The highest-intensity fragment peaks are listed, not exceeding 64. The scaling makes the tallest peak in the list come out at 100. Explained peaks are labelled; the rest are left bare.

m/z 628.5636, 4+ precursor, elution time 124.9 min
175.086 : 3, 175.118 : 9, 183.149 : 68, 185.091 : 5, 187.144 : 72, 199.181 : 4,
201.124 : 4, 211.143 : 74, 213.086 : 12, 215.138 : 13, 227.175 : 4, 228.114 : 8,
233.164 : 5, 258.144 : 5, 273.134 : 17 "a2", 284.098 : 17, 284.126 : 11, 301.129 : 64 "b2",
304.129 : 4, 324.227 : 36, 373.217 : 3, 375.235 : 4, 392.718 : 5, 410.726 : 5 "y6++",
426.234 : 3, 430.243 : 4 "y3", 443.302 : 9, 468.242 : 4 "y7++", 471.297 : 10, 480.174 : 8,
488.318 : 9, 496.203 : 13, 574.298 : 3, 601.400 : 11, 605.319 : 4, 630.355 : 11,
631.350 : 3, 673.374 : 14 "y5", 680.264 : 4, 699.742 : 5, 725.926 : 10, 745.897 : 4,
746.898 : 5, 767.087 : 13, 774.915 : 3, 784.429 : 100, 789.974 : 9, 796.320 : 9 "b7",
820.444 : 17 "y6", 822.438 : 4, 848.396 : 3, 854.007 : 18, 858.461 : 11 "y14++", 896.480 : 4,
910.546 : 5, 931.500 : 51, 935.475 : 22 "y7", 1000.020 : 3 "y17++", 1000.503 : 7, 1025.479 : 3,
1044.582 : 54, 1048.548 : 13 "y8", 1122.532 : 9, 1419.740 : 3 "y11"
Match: YHPDPADPAKELELN[+0.9840]FSRPWK (strong)
Calculated monoisotopic mass: 2510.2230 Da | Precursor mass error: +0.9 ppm | Cleavages seen: 9 of 20 | Residues whose order the peaks leave open: Y1-H2, P3-D4, P5-D7, P8-K10, E11-E13, S17-R18, P19-K21

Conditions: Source organism: Saccharomyces cerevisiae. Experimental condition: material: whole cell lysate, affinity pulldown eluate; medium: YPD; time: mid-exponential phase. Digestion: trypsin. Which instrument? Q Exactive.